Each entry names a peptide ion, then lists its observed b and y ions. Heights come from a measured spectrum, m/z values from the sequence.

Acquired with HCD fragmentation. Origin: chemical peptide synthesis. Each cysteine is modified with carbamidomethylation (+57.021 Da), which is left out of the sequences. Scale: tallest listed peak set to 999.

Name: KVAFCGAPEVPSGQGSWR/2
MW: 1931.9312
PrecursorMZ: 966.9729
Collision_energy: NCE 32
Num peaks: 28
175.119 64 y1
228.171 33 b2
299.208 88 b3
361.198 24 y2
446.276 80 b4
448.230 20 y3
505.252 63 y4
600.294 27 y11^2
606.307 72 b5
633.310 11 y5
663.328 49 b6
664.323 25 y13^2
690.332 42 y6
734.365 392 b7
777.364 33 y7
831.418 11 b8
853.391 12 y16^2
874.417 772 y8
960.461 59 b9
973.485 164 y9
1059.529 163 b10
1102.528 30 y10
1199.580 999 y11
1270.617 99 y12
1327.639 246 y13
1487.670 107 y14
1634.738 41 y15
1705.775 20 y16

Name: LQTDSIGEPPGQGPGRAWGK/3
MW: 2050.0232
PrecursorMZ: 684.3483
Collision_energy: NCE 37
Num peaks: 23
147.113 39 y1
204.134 65 y2
242.150 249 b2
343.198 28 b3
386.217 16 y7^2
390.214 40 y3
414.727 17 y8^2
461.251 23 y4
507.267 28 y10^2
545.257 12 b5
555.794 268 y11^2
604.320 999 y12^2
617.352 9 y5
674.373 17 y6
697.352 30 y14^2
771.426 81 y7
828.448 149 y8
905.448 15 y18^2
956.506 32 y9
1013.528 92 y10
1110.580 206 y11
1207.633 293 y12
1393.697 66 y14

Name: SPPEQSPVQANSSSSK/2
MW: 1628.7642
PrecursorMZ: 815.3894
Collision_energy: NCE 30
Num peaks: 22
147.113 76 y1
185.092 490 b2
234.145 67 y2
282.145 88 b3
321.177 61 y3
408.209 50 y4
411.187 128 b4
495.241 61 y5
539.246 234 b5
609.284 125 y6
626.278 195 b6
680.321 195 y7
723.347 382 y14^2
771.873 999 y15^2
808.380 185 y8
822.399 48 b8
950.458 48 b9
1004.501 713 y10
1091.533 490 y11
1219.591 139 y12
1348.634 111 y13
1445.687 759 y14

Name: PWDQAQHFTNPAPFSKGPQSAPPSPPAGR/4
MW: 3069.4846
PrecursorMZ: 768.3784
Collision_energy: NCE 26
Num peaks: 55
175.119 17 y1
249.145 32 y5^2
284.139 110 b2
341.188 26 y7^2
389.714 550 y8^2
399.166 52 b3
400.230 18 y4
432.193 92 b7^2
497.283 94 y5
505.728 62 b8^2
527.225 28 b4
556.251 75 b9^2
559.962 55 y17^3
581.304 7 y12^2
583.641 7 y18^3
584.315 35 y6
598.262 24 b5
609.815 11 y13^2
613.273 342 b10^2
615.992 35 y19^3
661.799 174 b11^2
673.862 33 y14^2
681.368 188 y7
697.318 276 b12^2
717.378 45 y15^2
726.321 32 b6
741.352 16 b20^3
745.844 7 b13^2
765.031 19 b21^3
778.421 468 y8
782.398 12 y23^3
790.913 30 y16^2
797.382 13 b22^3
839.439 999 y17^2
849.458 46 y9
863.379 52 b7
874.958 46 y18^2
891.449 24 y26^3
923.484 239 y19^2
929.791 83 y27^3
936.490 30 y10
955.453 8 b17^2
980.505 81 y20^2
991.818 46 y28^3
1010.448 25 b8
1031.029 51 y21^2
1104.563 17 y22^2
1111.496 47 b9
1147.043 65 b21^2
1161.601 37 y12
1218.623 65 y13
1225.538 97 b10
1346.718 6 y14
1393.628 42 b12
1677.871 7 y17

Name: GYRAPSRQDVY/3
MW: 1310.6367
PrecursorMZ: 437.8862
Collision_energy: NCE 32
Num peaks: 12
182.081 129 y1
221.092 6 b2
273.145 4 b5^2
377.193 29 b3
394.712 24 b7^2
448.230 17 b4
458.741 17 b8^2
516.255 999 b9^2
545.283 3 b5
546.283 5 y9^2
565.789 41 b10^2
632.315 4 b6

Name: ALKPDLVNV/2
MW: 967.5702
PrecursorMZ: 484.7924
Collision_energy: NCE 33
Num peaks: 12
118.086 298 y1
185.128 105 b2
232.129 617 y2
313.223 66 b3
319.697 15 b6^2
331.198 20 y3
525.303 163 b5
638.387 999 b6
656.361 35 y6
737.456 407 b7
784.456 170 y7
851.499 108 b8

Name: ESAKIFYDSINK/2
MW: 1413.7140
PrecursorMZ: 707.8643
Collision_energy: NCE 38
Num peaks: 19
147.113 288 y1
217.082 88 b2
261.156 999 y2
288.119 55 b3
374.240 106 y3
416.214 110 b4
461.272 296 y4
529.298 258 b5
564.308 19 y9^2
576.299 166 y5
676.366 78 b6
739.362 225 y6
839.430 40 b7
886.430 415 y7
954.457 36 b8
999.515 233 y8
1041.489 43 b9
1127.609 59 y9
1198.647 17 y10

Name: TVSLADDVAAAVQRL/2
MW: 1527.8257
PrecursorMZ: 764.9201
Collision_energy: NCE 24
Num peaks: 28
132.102 18 y1
201.123 567 b2
288.155 286 b3
288.203 179 y2
401.239 118 b4
416.262 404 y3
472.277 163 b5
515.330 481 y4
564.804 20 y11^2
586.367 582 y5
587.304 68 b6
621.346 65 y12^2
657.404 678 y6
664.862 280 y13^2
699.373 174 b14^2
702.330 146 b7
714.396 12 y14^2
728.441 999 y7
801.399 122 b8
827.510 227 y8
872.436 84 b9
942.537 243 y9
1014.510 85 b11
1057.564 653 y10
1113.579 72 b12
1128.601 644 y11
1241.685 156 y12
1328.717 490 y13